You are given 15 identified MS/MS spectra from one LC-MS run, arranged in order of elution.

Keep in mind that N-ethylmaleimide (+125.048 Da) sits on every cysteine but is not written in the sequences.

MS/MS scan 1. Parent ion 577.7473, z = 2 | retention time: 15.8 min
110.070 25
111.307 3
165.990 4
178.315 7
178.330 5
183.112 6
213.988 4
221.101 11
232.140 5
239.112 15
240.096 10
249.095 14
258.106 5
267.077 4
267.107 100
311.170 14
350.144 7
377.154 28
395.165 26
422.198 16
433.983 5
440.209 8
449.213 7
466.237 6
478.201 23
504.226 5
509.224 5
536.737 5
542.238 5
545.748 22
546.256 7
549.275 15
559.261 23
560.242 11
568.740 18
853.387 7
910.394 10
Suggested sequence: M[Oxidation]PGGSYAQDGR
Posterior probability: 0.90
Calculated monoisotopic mass: 1153.4822 Da
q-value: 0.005
Fragment annotation: 545.75 (parent-CH4SO^2), 568.74 (parent-H2O^2), 910.39 (y9), 546.26 (y5), 853.39 (y8), 232.14 (y2), 504.23 (y10^2)

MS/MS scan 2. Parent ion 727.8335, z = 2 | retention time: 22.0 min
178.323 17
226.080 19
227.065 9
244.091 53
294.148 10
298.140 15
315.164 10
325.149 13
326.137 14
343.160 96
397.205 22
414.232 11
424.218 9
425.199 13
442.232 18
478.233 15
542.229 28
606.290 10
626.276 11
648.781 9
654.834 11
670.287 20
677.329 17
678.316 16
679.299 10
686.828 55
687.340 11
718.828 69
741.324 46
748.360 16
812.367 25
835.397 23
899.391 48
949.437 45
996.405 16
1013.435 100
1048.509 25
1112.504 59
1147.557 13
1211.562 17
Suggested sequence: QDVVNSAAQTM[Oxidation]M[Oxidation]K
Posterior probability: 0.99
Calculated monoisotopic mass: 1453.6541 Da
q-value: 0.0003
Fragment annotation: 1013.44 (y9), 343.16 (b3), 718.83 (parent-H2O^2), 1112.50 (y10), 244.09 (b2), 899.39 (y8), 741.32 (y6), 949.44 (y9-CH4SO), 542.23 (y4), 812.37 (y7), 1048.51 (y10-CH4SO), 835.40 (y8-CH4SO), 670.29 (y5), 226.08 (b2-H2O), 442.23 (b4), 1211.56 (y11), 677.33 (y6-CH4SO), 748.36 (y7-CH4SO), 996.41 (y9-NH3), 478.23 (y4-CH4SO), 326.14 (b3-NH3), 425.20 (b4-NH3), 325.15 (b3-H2O), 626.28 (b6-NH3), 414.23 (a4), 606.29 (y11^2), 315.16 (a3), 294.15 (y2), 424.22 (b4-H2O), 227.07 (b2-NH3)

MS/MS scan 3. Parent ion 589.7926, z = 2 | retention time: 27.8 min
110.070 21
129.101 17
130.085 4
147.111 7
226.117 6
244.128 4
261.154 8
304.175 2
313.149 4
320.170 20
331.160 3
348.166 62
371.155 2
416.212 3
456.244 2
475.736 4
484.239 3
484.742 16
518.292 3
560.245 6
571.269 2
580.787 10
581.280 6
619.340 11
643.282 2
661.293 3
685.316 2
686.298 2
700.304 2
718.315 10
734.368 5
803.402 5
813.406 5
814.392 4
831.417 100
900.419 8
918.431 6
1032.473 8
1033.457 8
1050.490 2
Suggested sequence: [Gln->pyro-Glu]-QVHPDTGISNK
Posterior probability: 0.99
Calculated monoisotopic mass: 1177.5728 Da
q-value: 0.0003
Fragment annotation: 831.42 (y8), 348.17 (b3), 110.07 (immonium H), 320.17 (a3), 129.10 (y1-H2O), 484.74 (y9^2), 619.34 (y6), 580.79 (parent-H2O^2), 718.32 (b7), 261.15 (y2), 1032.47 (b10), 900.42 (b9-H2O), 147.11 (y1), 581.28 (parent-NH3^2), 918.43 (b9), 560.25 (b5), 734.37 (y7), 813.41 (y8-H2O), 814.39 (y8-NH3), 244.13 (y2-NH3), 130.09 (y1-NH3), 475.74 (y9-H2O^2), 416.21 (y8^2), 518.29 (y5), 331.16 (y3-NH3), 661.29 (b6), 484.24 (int. PDTGI), 700.30 (b7-H2O), 643.28 (b6-H2O), 571.27 (int. PDTGIS), 371.16 (int. PDTG)

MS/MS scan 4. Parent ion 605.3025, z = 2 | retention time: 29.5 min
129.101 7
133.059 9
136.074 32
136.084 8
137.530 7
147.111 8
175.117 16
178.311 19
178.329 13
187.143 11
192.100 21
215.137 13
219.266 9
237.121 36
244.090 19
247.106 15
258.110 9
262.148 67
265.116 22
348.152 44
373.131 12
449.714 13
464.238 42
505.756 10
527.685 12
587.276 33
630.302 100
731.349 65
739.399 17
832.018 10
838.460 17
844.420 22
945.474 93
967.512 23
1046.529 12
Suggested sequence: YTTLTPEQEK
Posterior probability: 0.99
Calculated monoisotopic mass: 1208.5925 Da
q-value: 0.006
Protein: Eukaryotic translation initiation factor 3 subunit C (NIP1, A0A511KBN6)
Position in protein: 640-649
Fragment annotation: 630.30 (y5), 945.47 (y8), 731.35 (y6), 348.15 (b3-H2O), 464.24 (y8-H2O^2), 237.12 (a2), 136.07 (immonium Y), 265.12 (b2), 844.42 (y7), 247.11 (b2-H2O), 215.14 (int. TL), 1046.53 (y9), 187.14 (int. TL-CO), 147.11 (y1), 129.10 (y1-H2O)

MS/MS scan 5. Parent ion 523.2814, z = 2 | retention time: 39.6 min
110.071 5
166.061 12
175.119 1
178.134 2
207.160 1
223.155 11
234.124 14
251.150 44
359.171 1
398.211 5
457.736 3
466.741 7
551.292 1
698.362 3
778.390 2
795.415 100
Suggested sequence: LHPFNVYR
Posterior probability: 0.99
Calculated monoisotopic mass: 1044.5505 Da
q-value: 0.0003
Fragment annotation: 795.42 (y6), 251.15 (b2), 223.16 (a2), 466.74 (y7^2), 398.21 (y6^2), 110.07 (immonium H), 698.36 (y5), 778.39 (y6-NH3), 175.12 (y1), 551.29 (y4), 359.17 (int. PFN)

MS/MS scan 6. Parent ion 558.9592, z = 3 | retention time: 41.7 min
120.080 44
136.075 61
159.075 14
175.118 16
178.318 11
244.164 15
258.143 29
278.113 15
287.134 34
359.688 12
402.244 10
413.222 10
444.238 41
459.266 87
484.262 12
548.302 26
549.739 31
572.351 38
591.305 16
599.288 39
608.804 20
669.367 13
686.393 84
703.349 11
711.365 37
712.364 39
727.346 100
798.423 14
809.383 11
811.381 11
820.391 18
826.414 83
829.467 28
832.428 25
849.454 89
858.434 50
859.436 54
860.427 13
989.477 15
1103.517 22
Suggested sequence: RQQADQVYNLGINR
Posterior probability: 0.99
Calculated monoisotopic mass: 1673.8598 Da
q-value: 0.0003
Fragment annotation: 727.35 (b6), 849.45 (y7), 459.27 (y4), 686.39 (y6), 826.41 (b7), 136.08 (immonium Y), 599.29 (b5), 572.35 (y5), 832.43 (y7-NH3), 1103.52 (b9), 608.80 (b10^2), 175.12 (y1), 989.48 (b8), 278.11 (int. YN), 798.42 (a7), 669.37 (y6-NH3), 484.26 (b4), 809.38 (b7-NH3), 413.22 (b3), 402.24 (y3)
Likely co-fragmented peptide: TGVFYGGTSVK (2+), giving 159.08 (b2), 258.14 (b3), 548.30 (y6), 711.37 (y7), 858.43 (y8)

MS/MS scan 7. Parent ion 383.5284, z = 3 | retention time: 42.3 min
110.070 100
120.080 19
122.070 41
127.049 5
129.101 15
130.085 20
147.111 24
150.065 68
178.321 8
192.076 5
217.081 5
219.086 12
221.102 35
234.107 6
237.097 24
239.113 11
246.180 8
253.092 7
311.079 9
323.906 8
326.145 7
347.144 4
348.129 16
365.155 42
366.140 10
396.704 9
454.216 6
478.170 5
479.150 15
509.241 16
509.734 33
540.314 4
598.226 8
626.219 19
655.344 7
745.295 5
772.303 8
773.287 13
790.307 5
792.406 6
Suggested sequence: IQDHDFFVK
Posterior probability: 0.99
Calculated monoisotopic mass: 1147.5662 Da
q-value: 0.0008
Protein: BY PROTMAP: gi|472587415|gb|EMS24914.1| zinc-binding oxidoreductase CipB [Rhodosporidium toruloides NP11] gi|647401347|emb|CDR47521.1| RHTO0S14e04742g1_1 [Rhodosporidium toruloides] (FGENESH: predicted gene_2.692, A0A0K3CAJ3)
Position in protein: 47-55
Fragment annotation: 110.07 (immonium H), 509.73 (y8-NH3^2), 147.11 (y1), 130.09 (y1-NH3), 120.08 (immonium F), 509.24 (y8-H2O^2), 129.10 (y1-H2O), 396.70 (y6^2), 246.18 (y2), 655.34 (y5), 792.41 (y6), 454.22 (y7^2), 540.31 (y4)

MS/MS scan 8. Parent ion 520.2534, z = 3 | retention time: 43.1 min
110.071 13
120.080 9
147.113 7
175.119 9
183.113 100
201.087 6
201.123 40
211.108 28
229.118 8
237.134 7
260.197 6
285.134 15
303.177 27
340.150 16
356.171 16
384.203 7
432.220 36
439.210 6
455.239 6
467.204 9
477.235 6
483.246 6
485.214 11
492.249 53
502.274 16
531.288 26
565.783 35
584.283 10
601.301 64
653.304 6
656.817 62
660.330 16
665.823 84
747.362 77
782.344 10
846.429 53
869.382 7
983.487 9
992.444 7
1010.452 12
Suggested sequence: EVEAFHVSEVEQR
Posterior probability: 0.99
Calculated monoisotopic mass: 1557.7423 Da
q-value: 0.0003
Fragment annotation: 665.82 (y11^2), 747.36 (y6), 601.30 (y10^2), 656.82 (y11-H2O^2), 492.25 (y8^2), 846.43 (y7), 201.12 (a2), 432.22 (y3), 565.78 (y9^2), 211.11 (b2-H2O), 303.18 (y2), 531.29 (y4), 340.15 (b3-H2O), 660.33 (y5), 356.17 (int. AFH), 285.13 (int. FH), 110.07 (immonium H), 1010.45 (b9-H2O), 485.21 (int. EAFH), 983.49 (y8), 120.08 (immonium F), 175.12 (y1), 229.12 (b2), 384.20 (int. FHV), 237.13 (int. HV), 483.25 (y8-H2O^2), 455.24 (int. AFHV), 201.09 (int. EA)

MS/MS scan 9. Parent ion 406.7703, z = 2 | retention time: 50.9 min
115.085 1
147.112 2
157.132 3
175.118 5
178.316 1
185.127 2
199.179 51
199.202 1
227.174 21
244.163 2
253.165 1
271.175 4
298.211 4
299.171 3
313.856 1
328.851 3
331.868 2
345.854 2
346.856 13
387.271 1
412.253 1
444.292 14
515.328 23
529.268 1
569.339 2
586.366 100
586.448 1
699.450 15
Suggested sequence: LLAAGVLR
Posterior probability: 0.99
Calculated monoisotopic mass: 811.5280 Da
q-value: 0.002
Fragment annotation: 586.37 (y6), 199.18 (a2), 515.33 (y5), 227.17 (b2), 699.45 (y7), 444.29 (y4), 175.12 (y1), 271.18 (y2-NH3), 298.21 (b3), 299.17 (int. AAGV), 157.13 (int. LA-CO), 569.34 (y6-NH3), 185.13 (int. LA), 387.27 (y3)

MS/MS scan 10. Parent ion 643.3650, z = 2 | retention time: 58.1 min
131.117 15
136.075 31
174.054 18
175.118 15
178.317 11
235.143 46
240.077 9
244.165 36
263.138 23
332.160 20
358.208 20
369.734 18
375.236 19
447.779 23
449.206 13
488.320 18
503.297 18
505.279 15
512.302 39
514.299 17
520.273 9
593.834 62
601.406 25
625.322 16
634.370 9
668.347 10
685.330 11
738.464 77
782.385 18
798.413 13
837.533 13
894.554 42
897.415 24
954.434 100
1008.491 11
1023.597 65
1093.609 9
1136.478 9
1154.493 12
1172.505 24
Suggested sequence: VYEGVHLLSIR
Posterior probability: 0.99
Calculated monoisotopic mass: 1284.7190 Da
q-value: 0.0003
Fragment annotation: 738.46 (y6), 1023.60 (y9), 593.83 (y10^2), 235.14 (a2), 894.55 (y8), 512.30 (y9^2), 136.08 (immonium Y), 601.41 (y5), 263.14 (b2), 447.78 (y8^2), 358.21 (y3-NH3), 375.24 (y3), 369.73 (y6^2), 488.32 (y4), 503.30 (y9-H2O^2), 175.12 (y1), 449.21 (b4), 798.41 (b7), 837.53 (y7), 685.33 (b6), 1093.61 (b10-H2O), 634.37 (parent-H2O^2)

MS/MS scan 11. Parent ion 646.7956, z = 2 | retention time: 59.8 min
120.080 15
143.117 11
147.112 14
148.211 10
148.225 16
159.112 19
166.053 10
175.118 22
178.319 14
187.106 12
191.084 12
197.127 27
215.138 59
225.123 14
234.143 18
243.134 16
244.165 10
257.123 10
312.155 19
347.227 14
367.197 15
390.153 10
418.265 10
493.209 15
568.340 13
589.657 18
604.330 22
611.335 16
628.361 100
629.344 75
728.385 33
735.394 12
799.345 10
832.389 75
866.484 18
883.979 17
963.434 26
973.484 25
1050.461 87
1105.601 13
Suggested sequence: ELSMCDAALSK
Posterior probability: 0.99
Calculated monoisotopic mass: 1291.5788 Da
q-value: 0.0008
Fragment annotation: 1050.46 (y9), 832.39 (y7), 215.14 (a2), 963.43 (y8), 604.33 (y6), 312.16 (b3-H2O), 234.14 (y2), 243.13 (b2), 347.23 (y3), 225.12 (b2-H2O), 147.11 (y1), 418.27 (y4)

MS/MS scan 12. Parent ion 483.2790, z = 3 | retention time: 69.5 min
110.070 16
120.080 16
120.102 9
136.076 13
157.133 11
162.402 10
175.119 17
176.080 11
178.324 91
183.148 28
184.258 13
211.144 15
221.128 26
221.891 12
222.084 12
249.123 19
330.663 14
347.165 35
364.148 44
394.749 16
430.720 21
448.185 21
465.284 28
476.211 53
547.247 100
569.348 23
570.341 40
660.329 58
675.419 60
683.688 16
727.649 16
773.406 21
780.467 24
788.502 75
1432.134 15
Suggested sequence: IHLTPLLLAEGDR
Posterior probability: 0.99
Calculated monoisotopic mass: 1446.8195 Da
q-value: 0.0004
Fragment annotation: 547.25 (y5), 788.50 (b7), 675.42 (b6), 660.33 (y6), 476.21 (y4), 347.17 (y3), 183.15 (int. PL-CO), 465.28 (b4), 773.41 (y7), 175.12 (y1), 394.75 (b7^2), 110.07 (immonium H), 211.14 (int. PL), 330.66 (y6^2)

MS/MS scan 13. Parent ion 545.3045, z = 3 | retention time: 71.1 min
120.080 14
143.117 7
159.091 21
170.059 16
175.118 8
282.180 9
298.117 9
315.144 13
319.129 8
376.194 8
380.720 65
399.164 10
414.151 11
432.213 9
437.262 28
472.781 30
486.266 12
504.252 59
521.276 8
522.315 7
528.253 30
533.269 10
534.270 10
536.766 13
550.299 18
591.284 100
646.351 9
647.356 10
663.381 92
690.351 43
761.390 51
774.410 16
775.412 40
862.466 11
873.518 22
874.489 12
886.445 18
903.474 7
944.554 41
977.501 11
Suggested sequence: HLALDLPIAVSGASNR
Posterior probability: 0.99
Calculated monoisotopic mass: 1632.8948 Da
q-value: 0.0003
Protein: F-box domain-containing protein (AAT19DRAFT_9710, A0A2T0A0S0)
Position in protein: 252-267
Fragment annotation: 591.28 (y6), 663.38 (b6), 380.72 (b7^2), 504.25 (y5), 761.39 (y8), 690.35 (y7), 944.55 (b9), 472.78 (b9^2), 437.26 (b8^2), 873.52 (b8), 550.30 (b5), 486.27 (y10^2), 282.18 (int. PIA), 175.12 (y1), 376.19 (y3), 522.32 (b10^2)

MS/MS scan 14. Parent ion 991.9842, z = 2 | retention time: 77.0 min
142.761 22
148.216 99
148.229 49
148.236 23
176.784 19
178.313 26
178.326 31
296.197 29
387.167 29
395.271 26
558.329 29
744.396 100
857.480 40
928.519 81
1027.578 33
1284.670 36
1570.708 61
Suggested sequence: EQFFM[Oxidation]EQVALGEQLAAR
Posterior probability: 0.90
Calculated monoisotopic mass: 1981.9568 Da
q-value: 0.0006
Fragment annotation: 744.40 (y7), 928.52 (y9), 857.48 (y8), 1284.67 (y12), 1027.58 (y10), 387.17 (b3-H2O), 558.33 (y5)

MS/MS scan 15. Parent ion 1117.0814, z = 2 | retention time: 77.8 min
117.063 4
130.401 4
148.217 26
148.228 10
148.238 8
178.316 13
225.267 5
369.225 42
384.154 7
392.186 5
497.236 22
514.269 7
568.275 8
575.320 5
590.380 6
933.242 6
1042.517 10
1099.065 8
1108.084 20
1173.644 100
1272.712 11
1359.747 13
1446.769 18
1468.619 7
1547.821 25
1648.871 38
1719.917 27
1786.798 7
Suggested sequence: QSANLATTSSVPVFANYIPPR
Posterior probability: 0.90
Calculated monoisotopic mass: 2232.1539 Da
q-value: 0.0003
Protein: Large ribosomal subunit protein mL45 (FGENESH: predicted gene_3.263, A0A0K3CFH2)
Position in protein: 64-84
Fragment annotation: 1173.64 (y10), 369.23 (y3), 1648.87 (y15), 1719.92 (y16), 1547.82 (y14), 497.24 (b5-NH3), 1108.08 (parent-H2O^2), 1446.77 (y13), 1359.75 (y12), 1272.71 (y11), 1042.52 (b11-H2O), 568.28 (b6-NH3), 514.27 (b5), 384.15 (b4-NH3)

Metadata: Species listed for the study: Yarrowia lipolytica and Rhodotorula toruloides. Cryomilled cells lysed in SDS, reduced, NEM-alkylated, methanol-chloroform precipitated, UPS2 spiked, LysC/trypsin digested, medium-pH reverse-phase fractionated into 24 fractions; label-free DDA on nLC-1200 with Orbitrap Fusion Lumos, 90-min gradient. Sample details: strain: IFO0880; material: cells; method: label-free data-dependent acquisition, Orbitrap Fusion Lumos. Proteins were cut into peptides with trypsin. Fragmentation was carried out by HCD.